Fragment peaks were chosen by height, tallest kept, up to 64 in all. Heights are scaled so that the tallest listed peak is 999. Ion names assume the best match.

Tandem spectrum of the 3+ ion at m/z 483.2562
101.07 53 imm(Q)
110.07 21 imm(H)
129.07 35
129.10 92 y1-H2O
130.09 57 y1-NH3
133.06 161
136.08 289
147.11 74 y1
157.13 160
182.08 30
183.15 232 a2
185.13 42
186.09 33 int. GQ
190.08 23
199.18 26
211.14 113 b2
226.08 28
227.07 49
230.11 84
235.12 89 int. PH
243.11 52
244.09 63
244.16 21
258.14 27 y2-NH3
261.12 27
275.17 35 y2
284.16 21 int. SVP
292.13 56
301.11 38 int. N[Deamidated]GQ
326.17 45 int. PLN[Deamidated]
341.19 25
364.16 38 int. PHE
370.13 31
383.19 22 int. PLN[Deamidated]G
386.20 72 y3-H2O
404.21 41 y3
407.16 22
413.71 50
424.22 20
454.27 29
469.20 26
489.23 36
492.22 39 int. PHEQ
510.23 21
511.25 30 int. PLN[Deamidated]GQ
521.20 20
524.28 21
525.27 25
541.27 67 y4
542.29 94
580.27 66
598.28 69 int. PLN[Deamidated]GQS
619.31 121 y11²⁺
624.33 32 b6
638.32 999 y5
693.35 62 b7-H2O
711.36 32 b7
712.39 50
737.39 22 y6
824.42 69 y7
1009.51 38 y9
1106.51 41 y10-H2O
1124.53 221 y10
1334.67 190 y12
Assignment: IPLN[Deamidated]GQSVPHEQK
Assignment confidence: almost certain
Mods: deamidation on N4; Chemical formula: C63H102N18O21; Matched intensity: 65%; Bonds covered: 11 of 12; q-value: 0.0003; Source protein: Small ribosomal subunit protein uS5 (rpsE, A0A1J7BX65); Species: Flavobacterium johnsoniae; Precursor neutral mass: 1446.747 Da

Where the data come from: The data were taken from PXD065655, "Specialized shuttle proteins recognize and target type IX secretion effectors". Taxon: Flavobacterium johnsoniae. Conditions of this sample: strain: CJ1827 (streptomycin-resistant derivative of ATCC 17061); material: cell lysate; medium: Casitone Yeast Extract (CYE); extract: anti-GFP co-immunoprecipitation after DSSO cross-linking. Proteins were digested with trypsin. The data come from Q Exactive Plus. Note that fragments of known charge are reported as if singly charged.